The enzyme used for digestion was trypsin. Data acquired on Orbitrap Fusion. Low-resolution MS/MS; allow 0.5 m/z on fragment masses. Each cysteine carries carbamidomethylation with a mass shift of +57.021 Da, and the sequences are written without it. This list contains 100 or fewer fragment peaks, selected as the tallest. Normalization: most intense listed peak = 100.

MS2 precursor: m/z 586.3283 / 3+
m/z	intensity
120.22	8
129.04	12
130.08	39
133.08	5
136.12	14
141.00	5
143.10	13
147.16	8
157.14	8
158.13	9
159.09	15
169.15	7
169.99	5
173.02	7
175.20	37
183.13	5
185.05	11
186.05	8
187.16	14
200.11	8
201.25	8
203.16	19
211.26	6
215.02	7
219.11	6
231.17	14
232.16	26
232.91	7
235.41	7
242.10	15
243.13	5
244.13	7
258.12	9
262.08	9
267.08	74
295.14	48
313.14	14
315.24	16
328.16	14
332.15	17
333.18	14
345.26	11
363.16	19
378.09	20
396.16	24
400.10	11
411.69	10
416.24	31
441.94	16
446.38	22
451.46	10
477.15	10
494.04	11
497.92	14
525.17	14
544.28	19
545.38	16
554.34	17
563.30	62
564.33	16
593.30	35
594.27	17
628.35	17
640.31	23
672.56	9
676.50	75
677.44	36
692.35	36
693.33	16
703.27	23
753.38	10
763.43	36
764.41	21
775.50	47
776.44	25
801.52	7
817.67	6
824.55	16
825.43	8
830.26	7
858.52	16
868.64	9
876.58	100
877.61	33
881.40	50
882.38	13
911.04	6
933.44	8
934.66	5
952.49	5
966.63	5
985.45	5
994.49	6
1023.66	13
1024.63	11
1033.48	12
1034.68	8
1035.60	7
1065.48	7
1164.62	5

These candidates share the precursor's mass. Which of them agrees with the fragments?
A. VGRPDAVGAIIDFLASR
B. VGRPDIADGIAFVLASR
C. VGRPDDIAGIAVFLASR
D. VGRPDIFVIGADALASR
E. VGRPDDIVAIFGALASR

Option C.

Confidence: confident, 99%
Annotation:
120.22: F immonium
129.04: a_2
158.13: y_1-17
175.20: y_1
244.13: y_2-18
262.08: y_2
295.14: b_3-18
313.14: b_3
333.18: y_3
446.38: y_4
497.92: b_10^2
593.30: y_5
594.27: y_5 isotope
640.31: b_6
692.35: y_6
693.33: y_6 isotope
753.38: b_7
763.43: y_7
764.41: y_7 isotope
824.55: b_8
825.43: b_8 isotope
858.52: y_8-18
876.58: y_8
877.61: y_8 isotope
881.40: b_9
882.38: b_9 isotope
933.44: y_9
994.49: b_10
1065.48: b_11
1164.62: b_12